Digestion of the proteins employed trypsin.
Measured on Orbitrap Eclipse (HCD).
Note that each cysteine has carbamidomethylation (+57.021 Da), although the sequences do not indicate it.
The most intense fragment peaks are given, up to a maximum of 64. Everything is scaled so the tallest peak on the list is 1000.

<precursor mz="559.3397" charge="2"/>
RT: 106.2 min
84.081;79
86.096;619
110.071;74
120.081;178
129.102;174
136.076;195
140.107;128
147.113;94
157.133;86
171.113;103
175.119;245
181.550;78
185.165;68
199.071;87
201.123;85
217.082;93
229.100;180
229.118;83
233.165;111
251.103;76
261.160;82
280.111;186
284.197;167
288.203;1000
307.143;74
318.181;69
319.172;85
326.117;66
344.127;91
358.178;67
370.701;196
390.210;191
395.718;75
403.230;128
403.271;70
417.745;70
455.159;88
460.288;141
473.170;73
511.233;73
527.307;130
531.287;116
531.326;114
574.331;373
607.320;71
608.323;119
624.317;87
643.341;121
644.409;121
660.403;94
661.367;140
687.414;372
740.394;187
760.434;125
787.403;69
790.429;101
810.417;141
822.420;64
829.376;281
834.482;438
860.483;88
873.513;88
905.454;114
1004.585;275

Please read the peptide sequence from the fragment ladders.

Converting the precursor at m/z 559.3397 (2+) to neutral mass gives 1116.665 Da.

y ladder (C-terminus first), start = water + proton (19.018):
y1 175.119: +156.101 = R
y3 319.172: +144.053 = a gap that may be G + S (this step gives no order)
y4 390.210: +71.038 = A
y 574.331: +184.121 = a gap that may be A + L/I (this step gives no order)
y 687.414: +113.083 = L/I
y 834.482: +147.068 = F
y 1004.585: +170.103 = a gap that may be A + V, or G + L/I (this step gives no order)
Step from the final y ion to the whole peptide (MH+): 113.09 = L/I

b series read N-terminus first; origin at a proton (1.007):
b2 171.113: +170.106 = a gap that may be A + V, or G + L/I (this step gives no order)
b3 284.197: +113.084 = L/I

Given the precursor mass, the b ion at 171.113 and the y ion at 1004.585 break bonds that are 57.02 apart: G

Putting the steps together: LGLFL[gap 184.121]A[gap 144.053]R. This is not a full sequence. Read L as L or I.

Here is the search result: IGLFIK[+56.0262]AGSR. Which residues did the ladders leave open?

184.121: K[+56.0262], 184.121 by calculation
144.053: GS, 144.053 by calculation
Whole peptide: calculated 1116.666 Da, measured 1116.665.

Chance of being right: 90%
Marked peaks:
86.096  Imm-L/I
834.482  y7
574.331  y5
687.414  y6
1004.585  y9
175.119  y1
390.210  y4
120.081  Imm-F
284.197  b3
171.113  b2
319.172  y3
417.745  y7 2+
318.181  int GLF